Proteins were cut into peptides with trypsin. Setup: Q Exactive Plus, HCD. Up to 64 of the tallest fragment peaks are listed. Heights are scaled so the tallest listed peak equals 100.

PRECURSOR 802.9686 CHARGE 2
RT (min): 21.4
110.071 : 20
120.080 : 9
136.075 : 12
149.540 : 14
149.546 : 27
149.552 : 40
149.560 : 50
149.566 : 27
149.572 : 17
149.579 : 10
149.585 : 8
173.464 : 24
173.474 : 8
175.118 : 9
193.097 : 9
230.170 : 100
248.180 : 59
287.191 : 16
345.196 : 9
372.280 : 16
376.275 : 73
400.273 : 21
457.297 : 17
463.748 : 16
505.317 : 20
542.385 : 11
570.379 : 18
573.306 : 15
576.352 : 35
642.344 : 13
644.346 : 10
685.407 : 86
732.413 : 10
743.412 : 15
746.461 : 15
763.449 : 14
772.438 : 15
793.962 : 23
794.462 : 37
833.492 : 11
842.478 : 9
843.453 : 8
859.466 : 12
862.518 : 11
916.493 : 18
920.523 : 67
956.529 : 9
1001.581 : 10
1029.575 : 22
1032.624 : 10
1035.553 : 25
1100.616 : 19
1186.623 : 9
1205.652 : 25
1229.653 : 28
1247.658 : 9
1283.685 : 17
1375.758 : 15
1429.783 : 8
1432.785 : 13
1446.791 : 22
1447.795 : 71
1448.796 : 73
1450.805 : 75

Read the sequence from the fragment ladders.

A neutral mass of 1603.923 Da follows from the precursor at m/z 802.9686 with charge 2+.

The y ladder begins at 19.018 (water plus a proton) and is read from the C-terminus:
y1 376.275: +357.257 = K(+229.16)
y2 505.317: +129.042 = E
y3 576.352: +71.035 = A
y5 746.461: +170.109 = a mass that would fit A + V, or G + L/I
y6 833.492: +87.031 = S
y7 920.523: +87.031 = S
y8 1035.553: +115.030 = maybe D
y10 1205.652: +170.099 = a mass that would fit A + V, or G + L/I
Remainder from the last y ion to MH+: 399.28 = a mass that would fit A + V, or G + L/I, after taking off the terminal +229.16

b ions read from the N-terminal end; the starting point is a proton (1.007):
b1 287.191: +286.184 = G with the terminal +229.16
b2 400.273: +113.082 = L/I
b3 457.297: +57.024 = G
b4 570.379: +113.082 = L/I
b5 685.407: +115.028 = maybe D
b6 772.438: +87.031 = S
b7 859.466: +87.028 = S
b8 916.493: +57.027 = G
b9 1029.575: +113.082 = L/I
b10 1100.616: +71.041 = A
b11 1229.653: +129.037 = E
Gap between the last b ion and the whole peptide (MH+, less water): 357.27 = K(+229.16)

These steps get as far as [+229.1629]-GLGL<gap 115.028>SSGLAEK[+229.1629], leaving the gaps open. L is written for L/I.

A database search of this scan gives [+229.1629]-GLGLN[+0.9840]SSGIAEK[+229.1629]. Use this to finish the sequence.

115.028: N[+0.9840], 115.027 by calculation
The peptide's calculated mass is 1603.919 Da.

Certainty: confident
Peak assignments: 230.170: cleaved tag, 685.407: b5+, 376.275: y1+, 920.523: y7+, 794.462: p-H2O++ M+1, 576.352: y3+, 1229.653: b11+, 1035.553: y8+, 1205.652: y10+, 793.962: p-H2O++, 1029.575: b9+, 400.273: b2+, 505.317: y2+, 1100.616: b10+, 916.493: b8+, 570.379: b4+, 457.297: b3+, 372.280: a2+, 287.191: b1+, 746.461: y5+, 772.438: b6+, 859.466: b7+, 833.492: y6+, 542.385: a4+, 1001.581: a9+